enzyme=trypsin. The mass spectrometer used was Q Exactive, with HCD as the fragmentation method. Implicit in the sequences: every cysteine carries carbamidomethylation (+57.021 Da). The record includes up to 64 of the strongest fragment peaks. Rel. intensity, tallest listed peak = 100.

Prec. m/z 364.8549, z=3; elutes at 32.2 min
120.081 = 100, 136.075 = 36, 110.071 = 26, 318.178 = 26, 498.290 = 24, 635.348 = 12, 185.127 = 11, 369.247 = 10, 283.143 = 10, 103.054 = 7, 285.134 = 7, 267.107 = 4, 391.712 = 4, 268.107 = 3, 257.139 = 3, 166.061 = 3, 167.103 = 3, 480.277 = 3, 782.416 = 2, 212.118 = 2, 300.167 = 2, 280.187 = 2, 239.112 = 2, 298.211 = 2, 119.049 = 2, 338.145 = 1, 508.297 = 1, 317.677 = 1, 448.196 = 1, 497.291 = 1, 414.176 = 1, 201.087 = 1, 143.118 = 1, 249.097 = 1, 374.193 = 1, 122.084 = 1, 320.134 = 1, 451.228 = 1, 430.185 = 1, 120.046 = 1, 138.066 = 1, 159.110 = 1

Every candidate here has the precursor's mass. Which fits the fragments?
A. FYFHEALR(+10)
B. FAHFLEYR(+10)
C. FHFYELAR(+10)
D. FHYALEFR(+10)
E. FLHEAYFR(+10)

A, FYFHEALR(+10).

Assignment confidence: firm
Assigned peaks: 110.071: immonium H; 120.081: immonium F; 136.075: immonium Y; 185.127: y(1); 201.087: EA internal; 239.112: HE-CO internal; 249.097: HE-H2O internal; 257.139: FH-CO internal; 267.107: HE internal; 283.143: a(2); 285.134: FH internal; 298.211: y(2); 318.178: y(5)^2; 320.134: HEA-H2O internal; 338.145: HEA internal; 369.247: y(3); 391.712: y(6)^2; 414.176: FHE internal; 448.196: YFH internal; 451.228: HEAL internal; 480.277: y(4)-H2O; 498.290: y(4); 635.348: y(5); 782.416: y(6)